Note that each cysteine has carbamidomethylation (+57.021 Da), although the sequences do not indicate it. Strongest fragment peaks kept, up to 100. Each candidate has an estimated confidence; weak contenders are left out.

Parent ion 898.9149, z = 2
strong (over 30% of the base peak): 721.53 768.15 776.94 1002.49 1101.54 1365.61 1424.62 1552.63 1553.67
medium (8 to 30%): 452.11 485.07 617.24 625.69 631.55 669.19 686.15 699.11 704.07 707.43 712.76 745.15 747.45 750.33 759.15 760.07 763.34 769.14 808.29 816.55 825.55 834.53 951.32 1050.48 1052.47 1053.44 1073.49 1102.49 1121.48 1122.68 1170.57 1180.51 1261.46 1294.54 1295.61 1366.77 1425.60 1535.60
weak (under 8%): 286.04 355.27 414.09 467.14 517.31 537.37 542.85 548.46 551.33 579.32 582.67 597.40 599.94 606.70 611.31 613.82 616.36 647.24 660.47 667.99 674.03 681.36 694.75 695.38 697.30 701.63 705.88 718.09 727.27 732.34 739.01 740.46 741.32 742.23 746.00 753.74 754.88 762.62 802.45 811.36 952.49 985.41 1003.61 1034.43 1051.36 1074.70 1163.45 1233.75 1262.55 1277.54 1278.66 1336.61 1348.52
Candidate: [Acetyl]-SSSKANQTRVCYQPE (confident)
Monoisotopic mass: 1795.8159 Da
Precursor mass error: -0.4 ppm
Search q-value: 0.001
Order taken from the database: P14-E15
Fragment annotation: b_3-H2O at 286.04, b_4-H2O at 414.09, b_5-H2O at 485.07, b_6 at 617.24, b_12^2 at 712.76, b_7-H2O at 727.27, y_12^2 at 747.45, b_13^2 at 776.94, b_14^2 or y_14-H2O^2 at 825.55, y_14^2 at 834.53, y_7 at 951.32, y_7 M+1 at 952.49, b_9-NH3 at 985.41, b_9 at 1002.49, b_9 M+1 at 1003.61, y_8-H2O at 1034.43, y_8 at 1052.47, a_10 at 1073.49, b_10 at 1101.54, b_10 M+1 at 1102.49, y_9-NH3 at 1163.45, y_9 at 1180.51, b_11 at 1261.46, b_11 M+1 at 1262.55, y_10-NH3 at 1277.54, y_10-NH3 M+1 at 1278.66, y_10 at 1294.54, y_10 M+1 at 1295.61, y_11-NH3 at 1348.52, y_11 at 1365.61, y_11 M+1 at 1366.77, b_12 at 1424.62, b_12 M+1 at 1425.60, b_13-NH3 at 1535.60, b_13 at 1552.63, b_13 M+1 at 1553.67

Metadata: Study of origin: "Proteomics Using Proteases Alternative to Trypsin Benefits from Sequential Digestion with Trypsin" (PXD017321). Organism of origin: Schizosaccharomyces pombe OY26. The sample: strain: oy26; material: whole cell lysate; extract: in-gel digest with GluC. Cleaved with Glu-C. Setup: LTQ Orbitrap Elite, CID. Low-resolution MS/MS; allow 0.5 m/z on fragment masses.